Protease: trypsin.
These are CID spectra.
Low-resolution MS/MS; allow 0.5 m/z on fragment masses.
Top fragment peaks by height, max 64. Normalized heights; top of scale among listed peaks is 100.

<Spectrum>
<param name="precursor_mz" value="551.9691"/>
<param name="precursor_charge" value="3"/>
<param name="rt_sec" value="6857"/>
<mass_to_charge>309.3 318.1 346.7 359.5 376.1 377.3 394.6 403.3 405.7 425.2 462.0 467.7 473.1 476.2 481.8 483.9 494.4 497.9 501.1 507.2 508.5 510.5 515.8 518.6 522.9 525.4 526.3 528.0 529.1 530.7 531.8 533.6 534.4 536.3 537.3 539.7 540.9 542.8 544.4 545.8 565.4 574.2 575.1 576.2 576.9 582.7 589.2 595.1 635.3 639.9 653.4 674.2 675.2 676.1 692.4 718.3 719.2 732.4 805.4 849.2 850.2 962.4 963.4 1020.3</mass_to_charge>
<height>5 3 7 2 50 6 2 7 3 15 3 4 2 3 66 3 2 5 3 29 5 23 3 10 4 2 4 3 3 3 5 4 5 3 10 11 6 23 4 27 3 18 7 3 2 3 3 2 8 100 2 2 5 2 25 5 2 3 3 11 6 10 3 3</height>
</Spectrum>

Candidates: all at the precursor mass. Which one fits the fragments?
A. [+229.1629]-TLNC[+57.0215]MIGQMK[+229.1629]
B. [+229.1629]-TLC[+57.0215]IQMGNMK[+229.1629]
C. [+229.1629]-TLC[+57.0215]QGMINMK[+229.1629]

Option A. The counts of b and y ions that match are 11 for A, 4 for B and 5 for C.

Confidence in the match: confident, 99%
Interpreted peaks:
376.1 → y1
403.3 → y5++
425.2 → b5++
481.8 → b6++
507.2 → y2
510.5 → b7++
574.2 → b8++
635.3 → y3
639.9 → b9++
692.4 → y4
718.3 → b4
719.2 → b4 iso1
805.4 → y5
962.4 → b6
963.4 → b6 iso1